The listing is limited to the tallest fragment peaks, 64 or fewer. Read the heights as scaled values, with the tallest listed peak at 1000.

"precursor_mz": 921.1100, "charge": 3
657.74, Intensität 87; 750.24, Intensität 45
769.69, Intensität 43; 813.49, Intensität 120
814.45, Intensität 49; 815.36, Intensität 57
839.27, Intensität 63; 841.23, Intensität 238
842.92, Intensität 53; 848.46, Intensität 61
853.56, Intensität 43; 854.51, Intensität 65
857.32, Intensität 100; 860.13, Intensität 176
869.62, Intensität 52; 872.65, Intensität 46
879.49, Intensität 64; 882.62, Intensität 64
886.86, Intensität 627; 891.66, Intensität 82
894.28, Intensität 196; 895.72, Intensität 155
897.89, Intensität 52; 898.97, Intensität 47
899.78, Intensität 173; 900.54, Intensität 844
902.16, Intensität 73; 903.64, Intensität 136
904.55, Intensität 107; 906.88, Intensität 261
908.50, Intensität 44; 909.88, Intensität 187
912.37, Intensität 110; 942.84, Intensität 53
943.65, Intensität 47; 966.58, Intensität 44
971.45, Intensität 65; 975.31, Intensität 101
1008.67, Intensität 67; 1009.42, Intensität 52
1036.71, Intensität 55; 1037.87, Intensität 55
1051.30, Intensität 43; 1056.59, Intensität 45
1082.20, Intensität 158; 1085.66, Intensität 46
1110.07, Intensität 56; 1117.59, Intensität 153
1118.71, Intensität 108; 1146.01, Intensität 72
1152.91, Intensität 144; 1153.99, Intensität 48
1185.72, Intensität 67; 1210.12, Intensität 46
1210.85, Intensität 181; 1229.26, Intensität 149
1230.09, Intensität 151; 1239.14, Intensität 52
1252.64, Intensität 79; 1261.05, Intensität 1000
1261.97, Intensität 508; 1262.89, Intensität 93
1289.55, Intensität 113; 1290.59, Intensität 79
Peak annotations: {"y7": 813.49, "y7 iso1": 814.45, "b15²⁺": 853.56, "y15²⁺": 906.88, "b17²⁺": 975.31, "y9": 1056.59, "y20²⁺": 1152.91, "y21²⁺": 1210.12, "y22²⁺": 1261.05}
Top candidate: (+57.02)-AITDAAM(+15.99)MAEELKKEQDTSAHLER
Probability correct: 35%
Alternative assignments: AITDAAM(+15.99)M(+57.02)AEELKKEQDTSAHLER, probability 20%; none of these, probability 45%
The doubt is over which residue is modified.
Measured neutral mass: 2760.308 Da

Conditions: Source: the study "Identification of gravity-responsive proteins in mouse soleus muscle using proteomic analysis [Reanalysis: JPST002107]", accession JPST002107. This one is from Mus musculus. Recorded for this sample: strain: C57BL/6J; material: soleus muscle; treatment: hindlimb unloading. The digestion used trypsin. Instrument of acquisition: LTQ Orbitrap Elite. Expect fragment mass errors of up to 0.5 m/z.